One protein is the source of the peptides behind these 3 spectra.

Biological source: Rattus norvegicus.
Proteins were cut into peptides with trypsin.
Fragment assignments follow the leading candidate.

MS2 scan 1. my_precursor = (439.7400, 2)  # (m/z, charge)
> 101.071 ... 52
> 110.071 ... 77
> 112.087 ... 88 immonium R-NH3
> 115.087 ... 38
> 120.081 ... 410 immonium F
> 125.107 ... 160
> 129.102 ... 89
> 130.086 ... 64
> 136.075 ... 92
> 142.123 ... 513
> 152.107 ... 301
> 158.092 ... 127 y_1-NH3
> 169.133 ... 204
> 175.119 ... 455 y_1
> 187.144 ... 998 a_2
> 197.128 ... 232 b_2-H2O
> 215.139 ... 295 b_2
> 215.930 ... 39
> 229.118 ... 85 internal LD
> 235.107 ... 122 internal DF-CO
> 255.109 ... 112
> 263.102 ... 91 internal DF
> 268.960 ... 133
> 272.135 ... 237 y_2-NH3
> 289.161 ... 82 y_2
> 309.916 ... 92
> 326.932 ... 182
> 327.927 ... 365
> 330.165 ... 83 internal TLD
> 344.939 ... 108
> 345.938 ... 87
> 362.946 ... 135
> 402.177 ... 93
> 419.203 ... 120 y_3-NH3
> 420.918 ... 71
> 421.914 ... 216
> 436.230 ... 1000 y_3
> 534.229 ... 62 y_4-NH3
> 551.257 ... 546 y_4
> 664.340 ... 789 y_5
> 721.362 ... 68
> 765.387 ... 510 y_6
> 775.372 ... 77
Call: LTLDFNR
Certainty: very strong

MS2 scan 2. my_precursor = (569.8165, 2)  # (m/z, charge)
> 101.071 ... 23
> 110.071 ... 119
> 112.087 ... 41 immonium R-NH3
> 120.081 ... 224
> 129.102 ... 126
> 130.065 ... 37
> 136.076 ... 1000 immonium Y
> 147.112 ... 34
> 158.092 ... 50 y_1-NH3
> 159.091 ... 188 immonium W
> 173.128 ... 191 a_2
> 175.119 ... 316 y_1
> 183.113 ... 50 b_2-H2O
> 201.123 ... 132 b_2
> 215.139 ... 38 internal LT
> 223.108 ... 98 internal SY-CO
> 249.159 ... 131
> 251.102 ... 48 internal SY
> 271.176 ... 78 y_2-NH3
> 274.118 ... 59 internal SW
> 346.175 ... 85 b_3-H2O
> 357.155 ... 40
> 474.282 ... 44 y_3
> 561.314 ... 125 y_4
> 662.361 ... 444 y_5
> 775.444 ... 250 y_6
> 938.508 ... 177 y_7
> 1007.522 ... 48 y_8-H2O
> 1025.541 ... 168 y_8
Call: LSYLTSWLR
Certainty: very strong

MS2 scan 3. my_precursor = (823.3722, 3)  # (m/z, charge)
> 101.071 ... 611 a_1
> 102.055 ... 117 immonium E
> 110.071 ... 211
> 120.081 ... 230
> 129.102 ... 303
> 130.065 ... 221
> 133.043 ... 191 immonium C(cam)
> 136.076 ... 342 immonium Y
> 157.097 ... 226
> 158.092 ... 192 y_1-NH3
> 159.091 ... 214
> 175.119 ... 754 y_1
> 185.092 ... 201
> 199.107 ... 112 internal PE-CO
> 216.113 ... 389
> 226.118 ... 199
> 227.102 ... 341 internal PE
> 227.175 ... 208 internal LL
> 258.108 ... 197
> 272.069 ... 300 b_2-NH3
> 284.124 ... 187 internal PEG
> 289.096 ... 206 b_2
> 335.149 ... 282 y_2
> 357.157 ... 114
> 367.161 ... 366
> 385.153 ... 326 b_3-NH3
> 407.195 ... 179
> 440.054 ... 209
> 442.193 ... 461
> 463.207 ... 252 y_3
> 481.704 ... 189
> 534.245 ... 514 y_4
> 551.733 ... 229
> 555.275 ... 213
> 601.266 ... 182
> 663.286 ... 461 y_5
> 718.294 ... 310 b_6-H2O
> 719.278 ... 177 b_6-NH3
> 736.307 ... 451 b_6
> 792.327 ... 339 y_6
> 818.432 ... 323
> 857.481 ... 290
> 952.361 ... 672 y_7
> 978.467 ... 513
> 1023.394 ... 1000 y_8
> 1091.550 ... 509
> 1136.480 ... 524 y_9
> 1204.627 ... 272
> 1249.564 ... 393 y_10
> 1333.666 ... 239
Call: QC(+57.02)IYGNPEGTVLLAC(+57.02)EEAQC(+57.02)R
Certainty: very strong

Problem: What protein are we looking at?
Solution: Carboxypeptidase N subunit 2 (Cpn2, A6JRV3).

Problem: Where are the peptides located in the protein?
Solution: LTLDFNR (149-155), LSYLTSWLR (426-434), QCIYGNPEGTVLLACEEAQCR (498-518).

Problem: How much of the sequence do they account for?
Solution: 37 of 565 residues (7%).